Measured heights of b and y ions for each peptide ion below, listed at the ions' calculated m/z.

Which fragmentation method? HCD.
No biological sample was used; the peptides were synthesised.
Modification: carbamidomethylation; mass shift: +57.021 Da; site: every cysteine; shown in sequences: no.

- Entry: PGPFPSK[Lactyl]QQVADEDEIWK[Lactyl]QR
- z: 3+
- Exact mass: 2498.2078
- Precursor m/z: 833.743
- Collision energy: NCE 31
(1716.819 : 0.3)(y13) (1697.765 : 2.7)(b15) (1568.723 : 0.3)(b14)
(1460.702 : 4.4)(y11) (1361.633 : 25.9)(y10) (1324.653 : 5.4)(b12)
(1290.596 : 19.9)(y9) (1209.626 : 7.7)(b11) (1175.569 : 11.1)(y8)
(1163.055 : 2.1)(b19++) (1138.589 : 12.3)(b10) (1046.526 : 16.8)(y7)
(1039.521 : 25.6)(b9) (931.500 : 28.2)(y6) (911.462 : 11.6)(b8)
(802.457 : 17.8)(y5) (784.865 : 3.1)(b14++) (783.404 : 13.9)(b7)
(689.373 : 100.0)(y4) (681.320 : 1.8)(y10++) (583.287 : 16.1)(b6)
(569.798 : 8.7)(b10++) (523.767 : 0.7)(y7++) (520.264 : 13.5)(b9++)
(503.294 : 80.4)(y3) (496.255 : 8.3)(b5) (401.732 : 7.4)(y5++)
(399.203 : 91.0)(b4) (345.190 : 9.8)(y4++) (303.178 : 35.7)(y2)
(252.134 : 9.5)(b3) (175.119 : 52.3)(y1) (155.081 : 17.4)(b2)
$$$$

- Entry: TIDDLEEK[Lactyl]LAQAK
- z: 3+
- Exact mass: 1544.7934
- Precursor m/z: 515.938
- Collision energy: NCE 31
(1216.642 : 0.4)(y10) (1101.615 : 0.7)(y9) (1016.478 : 4.1)(b8)
(988.531 : 11.1)(y8) (859.488 : 21.9)(y7) (816.362 : 12.8)(b7)
(730.446 : 30.8)(y6) (700.351 : 0.6)(b12++) (687.320 : 12.0)(b6)
(666.338 : 1.7)(y11++) (558.277 : 15.4)(b5) (551.311 : 1.9)(y9++)
(530.330 : 100.0)(y5) (508.743 : 0.6)(b8++) (445.193 : 24.9)(b4)
(430.248 : 4.3)(y7++) (417.246 : 86.4)(y4) (365.727 : 14.0)(y6++)
(346.208 : 27.5)(y3) (330.166 : 15.2)(b3) (265.668 : 3.9)(y5++)
(218.150 : 39.1)(y2) (215.139 : 37.3)(b2) (209.126 : 1.4)(y4++)
(147.113 : 26.6)(y1)
$$$$

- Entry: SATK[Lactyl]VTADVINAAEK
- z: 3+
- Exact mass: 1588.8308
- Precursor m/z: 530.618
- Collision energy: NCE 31
(1314.690 : 0.2)(b13) (1130.605 : 2.5)(y11) (1058.573 : 1.6)(b10)
(1031.537 : 4.6)(y10) (945.489 : 4.8)(b9) (930.489 : 13.9)(y9)
(859.452 : 27.4)(y8) (846.420 : 24.7)(b8) (744.425 : 16.8)(y7)
(731.393 : 6.4)(b7) (722.370 : 0.1)(b14++) (660.356 : 7.8)(b6)
(645.357 : 100.0)(y6) (622.330 : 0.2)(b12++) (559.309 : 24.9)(b5)
(532.273 : 70.3)(y5) (473.248 : 2.6)(b9++) (465.748 : 1.2)(y9++)
(460.240 : 18.7)(b4) (423.714 : 0.5)(b8++) (418.230 : 17.9)(y4)
(372.716 : 1.3)(y7++) (347.193 : 20.1)(y3) (330.682 : 3.1)(b6++)
(323.182 : 6.3)(y6++) (280.158 : 0.1)(b5++) (276.155 : 17.1)(y2)
(260.124 : 3.8)(b3) (230.624 : 0.7)(b4++) (159.076 : 20.0)(b2)
(147.113 : 25.6)(y1)
$$$$